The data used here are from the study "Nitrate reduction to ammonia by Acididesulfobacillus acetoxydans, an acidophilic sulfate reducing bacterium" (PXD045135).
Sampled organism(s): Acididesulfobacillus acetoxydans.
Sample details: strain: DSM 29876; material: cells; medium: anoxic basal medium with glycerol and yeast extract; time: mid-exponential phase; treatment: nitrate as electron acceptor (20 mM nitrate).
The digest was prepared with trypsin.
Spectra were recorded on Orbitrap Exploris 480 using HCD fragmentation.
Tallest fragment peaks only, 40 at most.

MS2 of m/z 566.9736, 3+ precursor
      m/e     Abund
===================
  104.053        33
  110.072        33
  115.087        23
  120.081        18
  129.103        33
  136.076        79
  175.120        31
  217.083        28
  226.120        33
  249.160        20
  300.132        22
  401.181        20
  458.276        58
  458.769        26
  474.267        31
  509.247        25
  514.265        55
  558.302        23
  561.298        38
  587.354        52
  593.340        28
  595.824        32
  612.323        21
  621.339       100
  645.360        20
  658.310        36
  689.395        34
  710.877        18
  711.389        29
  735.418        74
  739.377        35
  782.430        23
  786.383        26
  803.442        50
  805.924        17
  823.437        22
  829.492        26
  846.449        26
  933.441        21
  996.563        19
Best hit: REDLPQMNKLEVAR
Chance of being right: 99%
Also possible: none
Modifications: none | Theoretical neutral mass: 1697.8883 Da | Explained intensity: 24% | Cleavages seen: 7 of 13 | Protein match: Coenzyme A biosynthesis bifunctional protein CoaBC (coaBC, A0A8S0X0Y0) | Location: 373-386 | Organism: Acididesulfobacillus acetoxydans
Interpreted peaks: [(175.120, "y1"), (474.267, "y4"), (587.354, "y5"), (829.492, "y7"), (401.181, "b3"), (514.265, "b4"), (739.377, "b6"), (561.298, "p-NH3 3+"), (104.053, "immonium M")]
Another precursor seems to contribute: RSTIYPQMVGHTIAVHDGRK, 4+, precursor 567.31. Ions: b4 458.276, y5 612.323, b5 621.339, y6 711.389, y7 782.430, b7 846.449, y9 996.563